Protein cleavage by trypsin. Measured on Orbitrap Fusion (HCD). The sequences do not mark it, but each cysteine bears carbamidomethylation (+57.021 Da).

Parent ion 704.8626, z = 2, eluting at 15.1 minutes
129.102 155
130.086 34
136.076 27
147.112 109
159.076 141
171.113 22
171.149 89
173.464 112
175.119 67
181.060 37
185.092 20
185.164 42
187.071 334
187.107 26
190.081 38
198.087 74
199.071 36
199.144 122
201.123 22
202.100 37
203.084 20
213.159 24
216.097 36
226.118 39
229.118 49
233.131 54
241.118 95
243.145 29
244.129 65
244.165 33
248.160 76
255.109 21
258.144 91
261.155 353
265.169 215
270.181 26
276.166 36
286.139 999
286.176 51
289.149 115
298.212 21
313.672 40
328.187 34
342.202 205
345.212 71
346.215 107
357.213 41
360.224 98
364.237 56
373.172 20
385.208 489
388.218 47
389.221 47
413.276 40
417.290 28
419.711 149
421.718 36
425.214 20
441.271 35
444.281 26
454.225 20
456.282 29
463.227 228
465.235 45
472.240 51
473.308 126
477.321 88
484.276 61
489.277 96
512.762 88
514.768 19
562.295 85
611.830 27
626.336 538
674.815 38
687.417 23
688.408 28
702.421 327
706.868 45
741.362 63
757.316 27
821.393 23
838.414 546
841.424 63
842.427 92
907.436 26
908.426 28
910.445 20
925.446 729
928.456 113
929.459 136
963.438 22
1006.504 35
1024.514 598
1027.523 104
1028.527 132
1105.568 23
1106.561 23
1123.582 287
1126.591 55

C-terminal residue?
Arginine [R].

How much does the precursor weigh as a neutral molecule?
1407.711 Da, i.e. (m/z − 1.00728) × 2.

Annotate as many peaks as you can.
y1 = 175.12, y2 = 276.17, y5 = 489.28, y6 = 626.34, y7 = 741.36, y8 = 838.41, y8(2+) = 419.71, y9 = 925.45, y9(2+) = 463.23, y10 = 1024.51, y10(2+) = 512.76, y11 = 1123.58, y11(2+) = 562.30, y12(2+) = 611.83, b2 = 187.07, b3 = 286.14, b4 = 385.21, b5 = 484.28, y8-NH3 = 821.39, y9-H2O = 907.44, y9-NH3 = 908.43, y9-H2O(2+) = 454.23, y10-H2O = 1006.50, y11-H2O = 1105.57, y11-NH3 = 1106.56, a2 = 159.08, a3 = 258.14, a4 = 357.21, a5 = 456.28, internal AV = 171.11, internal VV-CO = 171.15, internal SP = 185.09, internal VS = 187.11, internal VV = 199.14, internal VT = 201.12, internal AVV = 270.18, internal VVS = 286.18, internal VVV = 298.21

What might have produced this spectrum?
DAVVVSPDHGGVTR (secure)

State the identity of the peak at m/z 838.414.
m/z 838.414 is due to y8, that is, the last 8 residues (PDHGGVTR), charge 1+.

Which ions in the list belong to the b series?
b2, b3, b4 and b5.